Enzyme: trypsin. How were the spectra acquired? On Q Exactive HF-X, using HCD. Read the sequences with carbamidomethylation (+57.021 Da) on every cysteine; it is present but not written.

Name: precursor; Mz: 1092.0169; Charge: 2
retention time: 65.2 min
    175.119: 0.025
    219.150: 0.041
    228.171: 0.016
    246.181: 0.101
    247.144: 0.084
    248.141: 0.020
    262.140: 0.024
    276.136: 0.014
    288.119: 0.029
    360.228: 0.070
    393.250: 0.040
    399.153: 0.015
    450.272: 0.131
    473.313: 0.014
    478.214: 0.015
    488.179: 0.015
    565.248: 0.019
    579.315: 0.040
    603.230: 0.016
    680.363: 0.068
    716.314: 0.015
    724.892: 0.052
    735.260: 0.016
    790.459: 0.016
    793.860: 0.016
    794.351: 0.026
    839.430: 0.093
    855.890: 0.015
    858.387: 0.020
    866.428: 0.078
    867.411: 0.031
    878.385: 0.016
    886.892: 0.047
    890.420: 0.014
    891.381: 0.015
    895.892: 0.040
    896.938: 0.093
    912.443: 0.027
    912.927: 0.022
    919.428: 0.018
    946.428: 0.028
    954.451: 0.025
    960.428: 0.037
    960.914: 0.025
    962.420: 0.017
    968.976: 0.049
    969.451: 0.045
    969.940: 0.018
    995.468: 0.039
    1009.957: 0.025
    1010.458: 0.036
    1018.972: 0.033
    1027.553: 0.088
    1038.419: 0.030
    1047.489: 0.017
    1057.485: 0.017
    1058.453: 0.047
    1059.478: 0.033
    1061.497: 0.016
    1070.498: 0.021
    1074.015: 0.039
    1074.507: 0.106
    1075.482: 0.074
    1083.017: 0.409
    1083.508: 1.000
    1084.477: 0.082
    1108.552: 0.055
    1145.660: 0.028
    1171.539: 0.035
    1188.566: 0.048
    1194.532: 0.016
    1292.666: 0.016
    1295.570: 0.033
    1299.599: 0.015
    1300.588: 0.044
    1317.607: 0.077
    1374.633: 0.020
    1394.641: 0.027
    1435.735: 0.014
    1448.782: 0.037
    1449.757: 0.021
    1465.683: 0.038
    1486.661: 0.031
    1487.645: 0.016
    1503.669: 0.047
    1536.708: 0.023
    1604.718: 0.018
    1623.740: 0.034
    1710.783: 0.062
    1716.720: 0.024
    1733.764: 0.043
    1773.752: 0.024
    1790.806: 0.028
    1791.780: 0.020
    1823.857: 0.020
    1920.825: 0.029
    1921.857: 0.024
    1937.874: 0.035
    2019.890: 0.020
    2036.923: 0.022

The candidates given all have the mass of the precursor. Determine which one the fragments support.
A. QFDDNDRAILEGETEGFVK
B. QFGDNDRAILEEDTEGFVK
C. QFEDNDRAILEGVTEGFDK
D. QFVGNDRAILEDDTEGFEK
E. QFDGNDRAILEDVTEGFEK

The answer is A, QFDDNDRAILEGETEGFVK. Matched fragment ions of the b and y series: 26 for A, 15 for B, 6 for C, 4 for D and 6 for E.

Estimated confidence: very high, 99%
Fragment assignments: 1083.51: p-NH3++, 1083.02: p-H2O++, 450.27: y4+, 246.18: y2+, 839.43: y15++, 896.94: y16++, 247.14: int FV, 866.43: y8+, 1317.61: b11+, 1075.48: b9+, 680.36: y6+, 1108.55: y10+, 724.89: y13++, 1188.57: b10+, 1503.67: b13+, 886.89: b16-H2O++, 1058.45: b9-NH3+, 1300.59: b11-NH3+, 1733.76: b15+, 219.15: int FV-CO, 895.89: b16++, 393.25: y3+, 579.32: y5+, 995.47: y9+, 1448.78: y13+, 960.43: b17-H2O++, 1010.46: b18-NH3++, 1171.54: b10-NH3+, 1018.97: b18++, 1486.66: b13-NH3+, 1920.83: b17-NH3+, 288.12: int GET, 794.35: b14-NH3++, 960.91: b17-NH3++, 954.45: y17++, 1009.96: b18-H2O++, 1716.72: b15-NH3+, 1773.75: b16-NH3+, 2036.92: b18+, 858.39: b15-H2O++, 1374.63: b12+, 248.14: a2+, 2019.89: b18-NH3+, 1604.72: b14+, 1047.49: a9+, 228.17: y2-H2O+, 1292.67: y12+, 793.86: b14-H2O++, 735.26: b6+, 488.18: b4-H2O+, 1299.60: b11-H2O+, 276.14: b2+